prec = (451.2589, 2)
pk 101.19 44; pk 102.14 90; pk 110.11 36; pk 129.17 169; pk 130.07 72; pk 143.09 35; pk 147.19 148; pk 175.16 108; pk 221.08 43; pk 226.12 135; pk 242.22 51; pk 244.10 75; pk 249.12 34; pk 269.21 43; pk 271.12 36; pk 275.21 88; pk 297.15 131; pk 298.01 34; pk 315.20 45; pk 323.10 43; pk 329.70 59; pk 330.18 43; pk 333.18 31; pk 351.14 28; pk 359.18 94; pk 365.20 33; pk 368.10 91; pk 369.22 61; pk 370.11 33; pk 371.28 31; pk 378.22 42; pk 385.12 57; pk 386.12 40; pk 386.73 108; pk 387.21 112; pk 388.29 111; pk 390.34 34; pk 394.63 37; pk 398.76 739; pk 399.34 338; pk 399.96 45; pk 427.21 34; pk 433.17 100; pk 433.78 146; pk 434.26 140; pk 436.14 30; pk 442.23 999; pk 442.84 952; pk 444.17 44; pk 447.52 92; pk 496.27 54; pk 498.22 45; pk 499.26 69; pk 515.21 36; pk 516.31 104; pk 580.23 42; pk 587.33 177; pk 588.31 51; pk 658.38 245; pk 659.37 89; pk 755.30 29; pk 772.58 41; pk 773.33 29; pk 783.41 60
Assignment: ENAAQLKK, probability 99%
Chemical formula: C38H68N12O13
Precursor mass error: +0.4 ppm
Explained intensity: 41%
Cleavages seen: 7 of 7
Source protein: TBC1 domain family member 10B (Tbc1d10b, Q8BHL3)
Location: 599-606
Organism: Mus musculus
Precursor neutral mass: 900.503 Da
Order not shown by the fragments: none
Ions assigned:
- 147.19: y1+ +K
- 275.21: y2+ +K
- 388.29: y3+ +L
- 516.31: y4+ +Q
- 587.33: y5+ +A
- 658.38: y6+ +A
- 329.70: y6++
- 387.21: y7++ +N
- 244.10: b2+ +EN
- 315.20: b3+ +A
- 129.17: y1-H2O+
- 226.12: b2-H2O+
- 297.15: b3-H2O+
- 368.10: b4-H2O+
- 496.27: b5-H2O+
- 102.14: a1+
- 442.23: precursor-H2O++
- 588.31: y5+ isotope
- 659.37: y6+ isotope

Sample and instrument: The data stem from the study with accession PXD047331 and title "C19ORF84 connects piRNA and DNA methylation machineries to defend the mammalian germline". Taxonomy: Mus musculus. Digest: trypsin. Precursors were fragmented using HCD; instrument: Orbitrap Fusion Lumos. Fragment tolerance: 0.5 m/z.